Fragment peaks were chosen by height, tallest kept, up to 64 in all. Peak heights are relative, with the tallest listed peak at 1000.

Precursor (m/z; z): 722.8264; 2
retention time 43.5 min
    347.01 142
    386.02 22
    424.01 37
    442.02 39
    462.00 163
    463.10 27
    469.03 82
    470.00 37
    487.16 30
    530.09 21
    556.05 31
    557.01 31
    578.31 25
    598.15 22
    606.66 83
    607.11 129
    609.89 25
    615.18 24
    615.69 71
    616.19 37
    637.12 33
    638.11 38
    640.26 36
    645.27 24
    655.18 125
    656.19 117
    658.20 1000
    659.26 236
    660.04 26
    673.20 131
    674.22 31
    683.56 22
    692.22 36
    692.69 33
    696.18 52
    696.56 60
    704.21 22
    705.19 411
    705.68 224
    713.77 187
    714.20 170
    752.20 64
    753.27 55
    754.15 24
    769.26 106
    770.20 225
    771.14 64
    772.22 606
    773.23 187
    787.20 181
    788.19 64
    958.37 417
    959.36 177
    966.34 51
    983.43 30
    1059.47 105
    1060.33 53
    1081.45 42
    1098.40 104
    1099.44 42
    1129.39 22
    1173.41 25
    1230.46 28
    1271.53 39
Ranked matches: {"VDGNTWNPVDGDR": "99%"}
Mods: none
Molecular formula: C60H89N19O23
Calculated mass: 1443.6379 Da
Precursor mass error: +0.3 ppm
Bond coverage: 8 of 12
Fragment ions:
| m/z | ion |
|---|---|
| 347.01 | y3 |
| 386.02 | b4 |
| 462.00 | y4 |
| 463.10 | y4 isotope |
| 469.03 | b5-H2O |
| 487.16 | b5 |
| 606.66 | y11-H2O++ |
| 615.69 | y11++ |
| 640.26 | y6-H2O |
| 655.18 | b6-H2O |
| 658.20 | y6 |
| 659.26 | y6 isotope |
| 673.20 | b6 |
| 674.22 | b6 isotope |
| 713.77 | precursor-H2O++ |
| 769.26 | b7-H2O |
| 770.20 | b7-NH3 |
| 771.14 | b7-NH3 isotope |
| 772.22 | y7 |
| 773.23 | y7 isotope |
| 787.20 | b7 |
| 788.19 | b7 isotope |
| 958.37 | y8 |
| 959.36 | y8 isotope |
| 966.34 | b9-NH3 |
| 983.43 | b9 |
| 1059.47 | y9 |
| 1060.33 | y9 isotope |
| 1081.45 | b10-NH3 |
| 1098.40 | b10 |
| 1099.44 | b10 isotope |
| 1173.41 | y10 |
| 1230.46 | y11 |

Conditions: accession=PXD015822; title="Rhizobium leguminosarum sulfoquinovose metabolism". Origin (species): Rhizobium cf. leguminosarum. Peptides were produced with trypsin as the protease. Instrument: LTQ Orbitrap Elite, CID. Fragment m/z values are accurate only to about 0.5.